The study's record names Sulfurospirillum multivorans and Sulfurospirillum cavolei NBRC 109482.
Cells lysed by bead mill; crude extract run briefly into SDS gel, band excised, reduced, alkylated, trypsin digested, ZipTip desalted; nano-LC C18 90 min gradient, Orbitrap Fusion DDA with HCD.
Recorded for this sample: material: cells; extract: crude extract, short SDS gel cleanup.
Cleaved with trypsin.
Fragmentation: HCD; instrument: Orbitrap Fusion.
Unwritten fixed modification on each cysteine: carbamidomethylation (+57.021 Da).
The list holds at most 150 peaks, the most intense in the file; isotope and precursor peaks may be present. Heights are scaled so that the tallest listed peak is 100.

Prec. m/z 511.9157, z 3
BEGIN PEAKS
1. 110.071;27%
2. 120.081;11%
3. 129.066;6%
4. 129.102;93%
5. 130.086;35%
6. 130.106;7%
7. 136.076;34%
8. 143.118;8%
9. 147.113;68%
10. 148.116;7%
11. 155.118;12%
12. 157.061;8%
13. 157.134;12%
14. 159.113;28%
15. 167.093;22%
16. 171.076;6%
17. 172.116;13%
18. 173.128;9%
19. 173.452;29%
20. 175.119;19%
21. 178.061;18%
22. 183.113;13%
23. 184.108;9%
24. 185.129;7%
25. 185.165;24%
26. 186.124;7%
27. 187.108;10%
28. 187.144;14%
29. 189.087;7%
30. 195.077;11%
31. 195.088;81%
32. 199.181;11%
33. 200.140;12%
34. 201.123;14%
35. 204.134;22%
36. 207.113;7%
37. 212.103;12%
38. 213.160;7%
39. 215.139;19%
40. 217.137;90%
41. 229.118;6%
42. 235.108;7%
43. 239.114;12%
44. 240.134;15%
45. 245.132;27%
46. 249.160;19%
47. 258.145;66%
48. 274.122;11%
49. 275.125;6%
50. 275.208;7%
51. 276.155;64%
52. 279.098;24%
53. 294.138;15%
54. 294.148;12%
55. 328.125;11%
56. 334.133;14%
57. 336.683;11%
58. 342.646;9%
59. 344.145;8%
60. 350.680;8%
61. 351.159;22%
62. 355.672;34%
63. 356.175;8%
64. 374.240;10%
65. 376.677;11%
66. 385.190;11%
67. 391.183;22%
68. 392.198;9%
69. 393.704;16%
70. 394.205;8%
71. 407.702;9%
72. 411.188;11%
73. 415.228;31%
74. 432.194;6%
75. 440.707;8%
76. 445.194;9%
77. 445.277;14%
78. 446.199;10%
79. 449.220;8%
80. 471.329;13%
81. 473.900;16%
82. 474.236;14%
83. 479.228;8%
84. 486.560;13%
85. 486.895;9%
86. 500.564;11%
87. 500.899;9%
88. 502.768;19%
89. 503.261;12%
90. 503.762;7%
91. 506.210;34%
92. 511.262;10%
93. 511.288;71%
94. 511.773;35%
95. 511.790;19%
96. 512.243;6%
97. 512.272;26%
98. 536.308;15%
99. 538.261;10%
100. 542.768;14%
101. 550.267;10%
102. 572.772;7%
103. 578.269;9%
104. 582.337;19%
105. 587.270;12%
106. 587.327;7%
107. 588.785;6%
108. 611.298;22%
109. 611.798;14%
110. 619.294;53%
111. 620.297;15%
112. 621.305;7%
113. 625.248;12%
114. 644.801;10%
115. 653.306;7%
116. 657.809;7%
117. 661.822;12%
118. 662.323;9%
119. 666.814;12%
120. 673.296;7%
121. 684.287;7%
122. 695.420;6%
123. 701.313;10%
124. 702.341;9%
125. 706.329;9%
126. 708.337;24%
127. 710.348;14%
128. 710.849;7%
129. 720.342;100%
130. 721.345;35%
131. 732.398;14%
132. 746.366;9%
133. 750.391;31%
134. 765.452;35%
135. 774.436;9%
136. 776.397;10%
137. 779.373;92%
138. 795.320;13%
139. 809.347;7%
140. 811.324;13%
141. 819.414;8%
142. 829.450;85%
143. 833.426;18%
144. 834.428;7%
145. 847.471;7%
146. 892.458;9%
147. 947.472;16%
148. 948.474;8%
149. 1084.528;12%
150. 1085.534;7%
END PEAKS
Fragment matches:
y1 +K 147.11
y2 +E 276.16
y3 +D 391.18
y4 +D 506.21
y5 +L 619.29
y6 +T 720.34
y7 +I 833.43
y8 +N 947.47
y9 +H 1084.53
y9^2+ 542.77
y10^2+ +H 611.30
y11^2+ +T 661.82
y12^2+ +P 710.35
y12^3+ 473.90
b2 +NP 212.10
b5 +THH 587.27
b5^2+ 294.14
b6 +N 701.31
b6^2+ 351.16
b7^2+ +I 407.70
y1-18 129.10
y1-17 130.09
y2-18 258.15
y11-17^2+ 653.31
b2-17 195.08
b6-17 684.29
b6-17^2+ 342.65
b8-18^2+ 449.22
a2 184.11
int LDD 344.15
int TLDD 445.19
H immonium 110.07
y1-18 isotope 130.11
y1 isotope 148.12
y10^2+ isotope 611.80
y5 isotope 620.30
y11^2+ isotope 662.32
y12^2+ isotope 710.85
y6 isotope 721.35
y7 isotope 834.43
y8 isotope 948.47
y9 isotope 1085.53
Candidates, best first:
1. NPTHHNITLDDEK, probability 0.99
Modifications: none
Elemental formula: C64H100N20O24
Monoisotopic mass: 1532.7219 Da
Mass error: +2.2 ppm
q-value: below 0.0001
From protein: Methyl-accepting chemotaxis protein (SMUL_2050, A0AA86E052)
Position in protein: 113-125
Taxon: Sulfurospirillum multivorans
Observed mass: 1532.725 Da
Residues the ladder does not order: none
Another precursor seems to contribute: MIASAASNMK (2+), giving b2 245.13, y3 392.20, b5 474.24, y4 479.23, y5 550.27, y6 621.31, y7 708.34, y8 779.37, y9 892.46